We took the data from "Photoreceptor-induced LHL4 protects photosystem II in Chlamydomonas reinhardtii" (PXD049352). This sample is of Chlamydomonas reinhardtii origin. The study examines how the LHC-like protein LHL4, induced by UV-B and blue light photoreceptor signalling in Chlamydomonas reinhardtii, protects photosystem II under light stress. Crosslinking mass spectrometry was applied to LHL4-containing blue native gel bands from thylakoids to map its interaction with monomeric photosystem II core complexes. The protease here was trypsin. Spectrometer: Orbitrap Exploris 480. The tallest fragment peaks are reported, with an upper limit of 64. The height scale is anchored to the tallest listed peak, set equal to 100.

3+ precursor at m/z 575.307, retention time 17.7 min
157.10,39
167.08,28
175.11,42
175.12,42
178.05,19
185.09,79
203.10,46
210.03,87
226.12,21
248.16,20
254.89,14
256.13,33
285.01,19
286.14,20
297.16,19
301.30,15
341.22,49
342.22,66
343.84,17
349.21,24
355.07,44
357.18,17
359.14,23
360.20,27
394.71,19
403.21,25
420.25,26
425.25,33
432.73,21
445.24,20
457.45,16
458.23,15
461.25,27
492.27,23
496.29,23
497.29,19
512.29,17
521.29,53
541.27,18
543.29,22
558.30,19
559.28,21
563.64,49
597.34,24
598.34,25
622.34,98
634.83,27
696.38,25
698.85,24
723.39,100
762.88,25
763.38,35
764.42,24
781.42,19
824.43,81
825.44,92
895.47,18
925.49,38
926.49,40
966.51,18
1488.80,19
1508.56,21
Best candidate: AD(-h2o)KKATTTTTTTTATTK
Match confidence: 60%
Other contenders: ADKKAT(-h2o)TTTTTTTATTK 10%; ADKKATTT(-h2o)TTTTTATTK 5%; ADKKATT(-h2o)TTTTTTATTK 5%
These differ only in where the modification sits.
Peak assignments, assuming the first:
157.10,39 "unknown"
167.08,28 "unknown"
175.11,42 "y3^2"
175.12,42 "unknown"
178.05,19 "unknown"
185.09,79 "unknown"
203.10,46 "unknown"
210.03,87 "unknown"
226.12,21 "unknown"
248.16,20 "y2"
254.89,14 "unknown"
256.13,33 "unknown"
285.01,19 "unknown"
286.14,20 "unknown"
297.16,19 "b3"
301.30,15 "unknown"
341.22,49 "unknown"
342.22,66 "unknown"
343.84,17 "unknown"
349.21,24 "y3"
355.07,44 "unknown"
357.18,17 "unknown"
359.14,23 "unknown"
360.20,27 "unknown"
394.71,19 "unknown"
403.21,25 "y4-NH3"
420.25,26 "y4"
425.25,33 "b4"
432.73,21 "unknown"
445.24,20 "unknown"
457.45,16 "unknown"
458.23,15 "unknown"
461.25,27 "unknown"
492.27,23 "b10-H2O^2"
496.29,23 "b5"
497.29,19 "unknown"
512.29,17 "unknown"
521.29,53 "y5"
541.27,18 "unknown"
543.29,22 "b11-NH3^2"
558.30,19 "unknown"
559.28,21 "unknown"
563.64,49 "unknown"
597.34,24 "b6"
598.34,25 "unknown"
622.34,98 "y6"
634.83,27 "unknown"
696.38,25 "unknown"
698.85,24 "unknown"
723.39,100 "y7"
762.88,25 "unknown"
763.38,35 "unknown"
764.42,24 "unknown"
781.42,19 "b8-H2O"
824.43,81 "y8"
825.44,92 "unknown"
895.47,18 "unknown"
925.49,38 "y9"
926.49,40 "y9 iso1"
966.51,18 "unknown"
1488.80,19 "unknown"
1508.56,21 "unknown"